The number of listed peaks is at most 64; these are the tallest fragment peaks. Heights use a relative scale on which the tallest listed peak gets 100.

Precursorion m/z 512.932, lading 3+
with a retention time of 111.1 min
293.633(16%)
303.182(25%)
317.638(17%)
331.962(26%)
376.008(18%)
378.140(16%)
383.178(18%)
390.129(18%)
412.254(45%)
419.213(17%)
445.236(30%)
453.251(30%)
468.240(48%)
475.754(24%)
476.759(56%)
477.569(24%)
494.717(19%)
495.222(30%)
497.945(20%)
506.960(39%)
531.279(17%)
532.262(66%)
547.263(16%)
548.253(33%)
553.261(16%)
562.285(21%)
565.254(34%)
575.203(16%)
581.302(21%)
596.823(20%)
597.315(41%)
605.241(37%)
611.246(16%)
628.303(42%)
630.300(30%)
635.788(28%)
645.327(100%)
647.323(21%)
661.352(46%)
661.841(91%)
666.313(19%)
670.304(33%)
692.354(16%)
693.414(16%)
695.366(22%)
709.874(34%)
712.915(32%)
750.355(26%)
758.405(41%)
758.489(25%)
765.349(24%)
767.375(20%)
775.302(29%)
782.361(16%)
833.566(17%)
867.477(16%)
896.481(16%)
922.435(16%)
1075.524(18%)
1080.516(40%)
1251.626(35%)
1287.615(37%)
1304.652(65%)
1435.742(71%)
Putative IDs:
  TLELQGLINDLQR with an aluminium ion in place of three protons (+23.958 Da); the site is not settled (90%)
Protein: Desmoplakin (DSP, P15924); Location: 1763-1775; Observed mass: 1535.774 Da
Ions assigned: 303.182 y2+; 412.254 int LQGL; 531.279 y4+; 628.303 y5-NH3+; 645.327 y5+; 661.841 y11++; 666.313 b6+; 709.874 y12-NH3++; 758.405 y6+; 1304.652 y11-H2O+; 1435.742 y12+

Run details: Sample source (organism): Homo sapiens. Sample conditions: material: esophageal biopsy. Proteolysis: trypsin. MS used: timsTOF Pro 2.